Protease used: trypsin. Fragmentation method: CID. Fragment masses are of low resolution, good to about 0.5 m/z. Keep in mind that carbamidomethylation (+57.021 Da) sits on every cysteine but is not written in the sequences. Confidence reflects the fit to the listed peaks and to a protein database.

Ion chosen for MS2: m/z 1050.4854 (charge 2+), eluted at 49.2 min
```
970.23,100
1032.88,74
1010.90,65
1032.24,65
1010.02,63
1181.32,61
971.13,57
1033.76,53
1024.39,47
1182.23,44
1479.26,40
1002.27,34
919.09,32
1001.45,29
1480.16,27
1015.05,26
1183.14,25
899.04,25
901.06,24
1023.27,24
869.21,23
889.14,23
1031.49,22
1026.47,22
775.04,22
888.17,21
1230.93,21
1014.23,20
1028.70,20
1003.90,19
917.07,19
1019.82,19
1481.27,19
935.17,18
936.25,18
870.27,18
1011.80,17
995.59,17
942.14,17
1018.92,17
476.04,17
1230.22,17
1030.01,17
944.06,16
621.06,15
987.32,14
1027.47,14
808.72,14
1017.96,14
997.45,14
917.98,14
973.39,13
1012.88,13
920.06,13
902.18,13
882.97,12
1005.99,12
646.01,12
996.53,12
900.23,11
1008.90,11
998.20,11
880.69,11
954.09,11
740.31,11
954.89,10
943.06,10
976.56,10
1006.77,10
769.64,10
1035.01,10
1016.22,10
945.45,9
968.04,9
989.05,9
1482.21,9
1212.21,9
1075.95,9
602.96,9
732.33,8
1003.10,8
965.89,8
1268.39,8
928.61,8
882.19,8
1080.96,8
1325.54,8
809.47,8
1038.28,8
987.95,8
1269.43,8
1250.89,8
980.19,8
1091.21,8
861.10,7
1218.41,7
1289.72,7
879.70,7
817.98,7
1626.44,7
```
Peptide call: ESSSDDPNSPPVIEAVDVDK, very high
Molecular formula: C87H138N22O38
Monoisotopic mass: 2098.9542 Da
Precursor error: +1.0 ppm
Bonds covered: 8 of 19
Observed mass: 2098.956 Da
Annotated peaks: {"476.04": "y4", "602.96": "b6-H2O", "621.06": "b6", "646.01": "y6", "740.31": "y14++", "775.04": "y7", "888.17": "y8", "901.06": "b9-H2O", "919.09": "b9", "920.06": "b9 isotope", "987.32": "y9", "998.20": "b10-H2O", "1181.32": "y11", "1182.23": "y11 isotope", "1212.21": "b12", "1268.39": "y12", "1269.43": "y12 isotope", "1325.54": "b13"}